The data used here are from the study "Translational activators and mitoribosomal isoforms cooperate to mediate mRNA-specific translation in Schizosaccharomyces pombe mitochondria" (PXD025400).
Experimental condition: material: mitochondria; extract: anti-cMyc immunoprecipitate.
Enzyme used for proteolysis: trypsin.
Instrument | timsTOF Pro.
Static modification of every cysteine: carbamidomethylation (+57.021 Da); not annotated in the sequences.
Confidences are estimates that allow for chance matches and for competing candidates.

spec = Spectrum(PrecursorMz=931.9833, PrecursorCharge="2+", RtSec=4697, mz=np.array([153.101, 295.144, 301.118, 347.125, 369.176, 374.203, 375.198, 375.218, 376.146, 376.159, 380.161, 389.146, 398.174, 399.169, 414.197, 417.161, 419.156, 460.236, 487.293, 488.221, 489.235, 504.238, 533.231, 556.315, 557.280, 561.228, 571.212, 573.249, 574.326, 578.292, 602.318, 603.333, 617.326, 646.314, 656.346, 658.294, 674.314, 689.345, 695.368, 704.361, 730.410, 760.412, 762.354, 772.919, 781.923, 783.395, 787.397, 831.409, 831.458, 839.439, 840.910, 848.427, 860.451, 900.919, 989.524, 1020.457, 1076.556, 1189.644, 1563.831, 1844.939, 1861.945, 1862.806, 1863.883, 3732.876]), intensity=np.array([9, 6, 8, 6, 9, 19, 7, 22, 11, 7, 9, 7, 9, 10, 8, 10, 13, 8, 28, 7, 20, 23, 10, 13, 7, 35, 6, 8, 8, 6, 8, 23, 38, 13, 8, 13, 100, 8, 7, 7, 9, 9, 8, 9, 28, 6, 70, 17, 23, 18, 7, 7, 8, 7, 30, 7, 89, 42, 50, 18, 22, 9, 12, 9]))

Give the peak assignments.
674.314 b6, 1076.556 y11, 787.397 b7, 1189.644 y12, 617.326 y6, 561.228 b5, 989.524 y10, 487.293 internal-PYLI, 781.923 y15 2+, 831.458 y8, 504.238 y5, 489.235 internal-DPYL, 839.439 y16 2+, 380.161 b4-H2O, 772.919 y15-H2O 2+, 730.410 y7, 301.118 b3, 414.197 internal-LEGN, 574.326 internal-PYLIS, 375.198 y4

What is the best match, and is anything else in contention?
NADPYLISGTTILEGNGK (almost certain, 99%)

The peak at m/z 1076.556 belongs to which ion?
m/z 1076.556 represents y11, namely the last 11 residues (SGTTILEGNGK), charge 1+.

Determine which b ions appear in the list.
b3, b5, b6 and b7.